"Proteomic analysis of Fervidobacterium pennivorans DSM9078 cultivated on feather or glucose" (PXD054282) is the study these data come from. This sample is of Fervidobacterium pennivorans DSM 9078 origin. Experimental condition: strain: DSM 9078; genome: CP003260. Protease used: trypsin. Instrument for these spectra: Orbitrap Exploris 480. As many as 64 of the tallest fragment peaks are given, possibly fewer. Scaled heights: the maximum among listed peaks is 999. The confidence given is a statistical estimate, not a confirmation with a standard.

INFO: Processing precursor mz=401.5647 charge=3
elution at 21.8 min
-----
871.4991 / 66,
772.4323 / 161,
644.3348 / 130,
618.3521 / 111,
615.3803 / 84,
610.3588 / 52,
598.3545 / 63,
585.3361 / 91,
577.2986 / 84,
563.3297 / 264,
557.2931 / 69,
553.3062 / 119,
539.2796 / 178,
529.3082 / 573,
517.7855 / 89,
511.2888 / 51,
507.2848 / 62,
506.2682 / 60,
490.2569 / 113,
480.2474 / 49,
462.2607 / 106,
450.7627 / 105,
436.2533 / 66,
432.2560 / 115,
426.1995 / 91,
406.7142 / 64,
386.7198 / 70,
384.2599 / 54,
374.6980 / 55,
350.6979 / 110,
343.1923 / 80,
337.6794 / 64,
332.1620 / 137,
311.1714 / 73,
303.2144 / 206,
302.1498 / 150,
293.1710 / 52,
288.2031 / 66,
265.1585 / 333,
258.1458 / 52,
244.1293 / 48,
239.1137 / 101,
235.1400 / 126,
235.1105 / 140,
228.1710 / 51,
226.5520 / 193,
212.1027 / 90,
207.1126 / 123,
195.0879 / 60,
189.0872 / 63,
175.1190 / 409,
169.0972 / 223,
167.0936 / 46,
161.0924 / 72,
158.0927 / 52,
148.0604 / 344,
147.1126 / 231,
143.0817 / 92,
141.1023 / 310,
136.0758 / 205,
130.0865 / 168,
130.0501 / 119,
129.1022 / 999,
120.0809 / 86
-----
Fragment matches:
147.11 y_1 +K
585.34 y_5
293.17 y_5²⁺
343.19 b_2 +RW
490.26 b_3 +F
618.35 b_4 +K
129.10 y_1-H2O
130.09 y_1-NH3
258.15 y_2-NH3
406.71 b_6-NH3²⁺
462.26 a_3
120.08 imm. F
Best match: RWFKPNVQK [55%]
Observed mass: 1201.672 Da